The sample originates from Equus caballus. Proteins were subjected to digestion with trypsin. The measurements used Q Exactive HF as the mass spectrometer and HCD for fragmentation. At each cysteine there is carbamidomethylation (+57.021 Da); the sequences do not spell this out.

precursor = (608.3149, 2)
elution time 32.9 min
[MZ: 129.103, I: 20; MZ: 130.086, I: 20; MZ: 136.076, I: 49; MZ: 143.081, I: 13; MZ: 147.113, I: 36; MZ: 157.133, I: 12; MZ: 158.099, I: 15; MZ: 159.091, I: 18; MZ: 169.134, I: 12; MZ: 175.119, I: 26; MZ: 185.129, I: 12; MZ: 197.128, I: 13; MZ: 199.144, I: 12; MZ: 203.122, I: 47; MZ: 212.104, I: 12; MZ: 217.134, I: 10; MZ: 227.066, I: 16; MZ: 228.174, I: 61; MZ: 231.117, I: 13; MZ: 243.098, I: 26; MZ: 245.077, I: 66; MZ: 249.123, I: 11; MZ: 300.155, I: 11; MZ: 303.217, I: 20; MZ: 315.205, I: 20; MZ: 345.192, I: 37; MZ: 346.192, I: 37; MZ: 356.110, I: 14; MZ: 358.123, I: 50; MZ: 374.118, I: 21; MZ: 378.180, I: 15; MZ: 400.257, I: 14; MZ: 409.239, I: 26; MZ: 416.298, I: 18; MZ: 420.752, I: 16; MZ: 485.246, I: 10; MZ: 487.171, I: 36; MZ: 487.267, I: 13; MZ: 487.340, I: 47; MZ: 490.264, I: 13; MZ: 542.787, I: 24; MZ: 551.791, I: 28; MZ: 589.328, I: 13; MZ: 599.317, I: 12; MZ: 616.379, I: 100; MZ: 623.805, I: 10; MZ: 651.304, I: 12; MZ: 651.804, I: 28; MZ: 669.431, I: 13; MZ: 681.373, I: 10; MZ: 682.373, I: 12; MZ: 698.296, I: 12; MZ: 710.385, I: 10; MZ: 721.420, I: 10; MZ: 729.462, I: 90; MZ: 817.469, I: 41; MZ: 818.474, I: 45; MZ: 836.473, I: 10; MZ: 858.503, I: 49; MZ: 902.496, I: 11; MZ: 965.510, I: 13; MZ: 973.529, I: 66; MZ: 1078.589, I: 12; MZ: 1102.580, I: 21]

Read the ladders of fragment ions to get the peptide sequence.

Precursor record: m/z 608.3149 | charge 2+ | neutral mass 1214.615 Da.

In the y series, reading runs from the C-terminus and begins at water plus a proton (19.018):
y1 147.113: +128.095 = K
y2 303.217: +156.104 = R
y3 416.298: +113.081 = L/I
y4 487.340: +71.042 = A
y5 616.379: +129.039 = E
y6 729.462: +113.083 = L/I
y7 858.503: +129.041 = E
y8 973.529: +115.026 = D
y9 1102.580: +129.051 = E
How far from the last y ion to MH+? 113.04 = A with the terminal +42.01

The b series goes from the N-terminus, and its starting value is a proton (1.007):
b2 243.098: +242.091 = maybe N + Q; order not shown
b3 358.123: +115.025 = D
b4 487.171: +129.048 = E

matched_peptide = (ac)-AEDELEALRK; calculated_mass = 1214.614 Da. Telling L from I takes more than these masses.

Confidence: secure, 99%
Labelled peaks: [(616.379, "y5"), (729.462, "y6"), (245.077, "int ED"), (973.529, "y8"), (358.123, "b3"), (858.503, "y7"), (487.340, "y4"), (487.171, "b4"), (147.113, "y1"), (551.791, "y9²⁺"), (243.098, "b2"), (542.787, "y9-H2O²⁺"), (374.118, "int EDE"), (1102.580, "y9"), (130.086, "y1-NH3"), (129.103, "y1-H2O"), (303.217, "y2"), (416.298, "y3"), (227.066, "int ED-H2O"), (420.752, "y7-H2O²⁺"), (356.110, "int EDE-H2O"), (487.267, "y8²⁺"), (185.129, "int AL"), (157.133, "int AL-CO"), (599.317, "parent-H2O²⁺")]